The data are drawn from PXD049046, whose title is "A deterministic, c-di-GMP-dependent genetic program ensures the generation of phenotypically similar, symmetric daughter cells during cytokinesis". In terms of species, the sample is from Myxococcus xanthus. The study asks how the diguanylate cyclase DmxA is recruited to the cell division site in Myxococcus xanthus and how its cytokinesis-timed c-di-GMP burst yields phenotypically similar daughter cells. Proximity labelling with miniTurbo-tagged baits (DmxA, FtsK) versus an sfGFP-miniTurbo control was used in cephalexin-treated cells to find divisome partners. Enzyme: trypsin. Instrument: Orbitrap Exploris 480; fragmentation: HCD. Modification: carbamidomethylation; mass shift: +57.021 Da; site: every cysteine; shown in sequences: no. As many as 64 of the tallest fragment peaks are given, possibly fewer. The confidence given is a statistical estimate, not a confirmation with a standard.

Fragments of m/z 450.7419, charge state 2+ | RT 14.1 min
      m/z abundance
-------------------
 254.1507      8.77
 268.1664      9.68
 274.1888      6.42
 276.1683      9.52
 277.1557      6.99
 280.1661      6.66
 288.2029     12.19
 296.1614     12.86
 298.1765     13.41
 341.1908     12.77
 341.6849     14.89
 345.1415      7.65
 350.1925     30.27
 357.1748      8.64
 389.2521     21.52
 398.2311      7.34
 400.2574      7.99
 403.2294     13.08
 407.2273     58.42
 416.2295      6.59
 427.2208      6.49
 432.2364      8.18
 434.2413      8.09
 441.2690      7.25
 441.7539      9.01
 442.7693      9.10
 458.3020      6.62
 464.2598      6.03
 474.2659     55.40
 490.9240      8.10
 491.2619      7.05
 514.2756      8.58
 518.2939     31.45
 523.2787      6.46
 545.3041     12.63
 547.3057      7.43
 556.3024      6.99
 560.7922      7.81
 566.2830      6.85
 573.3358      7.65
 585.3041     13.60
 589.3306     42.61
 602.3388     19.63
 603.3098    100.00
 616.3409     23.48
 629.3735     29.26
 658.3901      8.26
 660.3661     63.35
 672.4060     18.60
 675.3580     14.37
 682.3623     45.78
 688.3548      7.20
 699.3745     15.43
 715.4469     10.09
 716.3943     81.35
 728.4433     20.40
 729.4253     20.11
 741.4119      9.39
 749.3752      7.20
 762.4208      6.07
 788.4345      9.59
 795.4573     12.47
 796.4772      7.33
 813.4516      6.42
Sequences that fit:
* SPLEAVER (0.99)
Modified residues: none
Elemental formula: C38H65N11O14
Calculated mass: 899.4712 Da
Mass error: -2.2 ppm
Bond coverage: 5 of 7
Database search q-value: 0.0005
Measured neutral mass: 899.469 Da
Peaks accounted for:
* 603.3098 = y5
* 716.3943 = y6
* 407.2273 = y7++
* 474.2659 = y4
* 699.3745 = y6-NH3
* 585.3041 = y5-H2O
* 298.1765 = b3
* 403.2294 = y3
* 280.1661 = b3-H2O
* 427.2208 = b4
* 813.4516 = y7